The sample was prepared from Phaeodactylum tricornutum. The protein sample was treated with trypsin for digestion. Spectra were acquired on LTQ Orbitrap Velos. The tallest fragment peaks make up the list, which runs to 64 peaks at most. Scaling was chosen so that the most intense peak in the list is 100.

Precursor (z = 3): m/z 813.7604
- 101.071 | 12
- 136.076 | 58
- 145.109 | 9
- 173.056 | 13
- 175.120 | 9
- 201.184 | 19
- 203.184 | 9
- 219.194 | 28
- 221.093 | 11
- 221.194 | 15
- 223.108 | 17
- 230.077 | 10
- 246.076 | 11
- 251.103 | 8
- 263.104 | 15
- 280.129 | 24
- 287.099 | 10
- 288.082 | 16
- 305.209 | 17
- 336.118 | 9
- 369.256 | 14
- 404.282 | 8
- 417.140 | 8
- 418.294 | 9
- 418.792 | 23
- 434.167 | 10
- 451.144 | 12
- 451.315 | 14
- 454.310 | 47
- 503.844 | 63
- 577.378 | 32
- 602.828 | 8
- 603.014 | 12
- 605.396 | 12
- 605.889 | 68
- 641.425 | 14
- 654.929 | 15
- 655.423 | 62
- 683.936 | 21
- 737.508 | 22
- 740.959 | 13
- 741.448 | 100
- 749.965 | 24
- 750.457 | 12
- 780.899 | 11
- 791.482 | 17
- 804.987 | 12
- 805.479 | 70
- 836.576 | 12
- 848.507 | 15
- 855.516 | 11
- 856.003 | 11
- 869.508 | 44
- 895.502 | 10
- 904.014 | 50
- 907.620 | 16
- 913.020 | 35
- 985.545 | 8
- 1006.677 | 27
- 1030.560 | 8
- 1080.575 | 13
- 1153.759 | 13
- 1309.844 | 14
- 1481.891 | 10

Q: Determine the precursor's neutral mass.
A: 2438.259 Da, which is the difference m/z − 1.00728 multiplied by 3.

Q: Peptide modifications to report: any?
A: Yes: an iTRAQ 8-plex tag on the N-terminus and an iTRAQ 8-plex tag on K1.

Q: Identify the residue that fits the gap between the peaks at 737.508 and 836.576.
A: The observed gap, 99.068, agrees with the residue mass of valine (V), 99.068.

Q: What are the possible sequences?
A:
#1 [+304.2054]-K[+304.2054]VAVFGVGDQQSYGDNF, probability 0.99

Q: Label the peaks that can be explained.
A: 101.071 is immonium Q; 136.076 is immonium Y; 173.056 is internal GD; 221.093 is internal YG; 223.108 is internal SY-28; 230.077 is internal DN; 251.103 is internal SY; 263.104 is y_2-17; 280.129 is y_2; 287.099 is internal GDN; 305.209 is intact tag; 336.118 is internal YGD; 369.256 is b_1^2; 418.792 is b_2^2; 434.167 is y_4-18; 454.310 is b_3^2; 503.844 is b_4^2; 577.378 is b_5^2; 605.889 is b_6^2; 655.423 is b_7^2; 683.936 is b_8^2; 737.508 is b_1; 741.448 is b_9^2; 805.479 is b_10^2; 836.576 is b_2; 869.508 is b_11^2; 904.014 is b_12-18^2; 907.620 is b_3; 913.020 is b_12^2; 985.545 is b_13-18^2; 1006.677 is b_4; 1080.575 is b_15^2; 1153.759 is b_5; 1309.844 is b_7; 1481.891 is b_9

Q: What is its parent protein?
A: Flavodoxin-like domain-containing protein (PTTT1_LOCUS35102, A0A8J9X989), residues 120 to 136.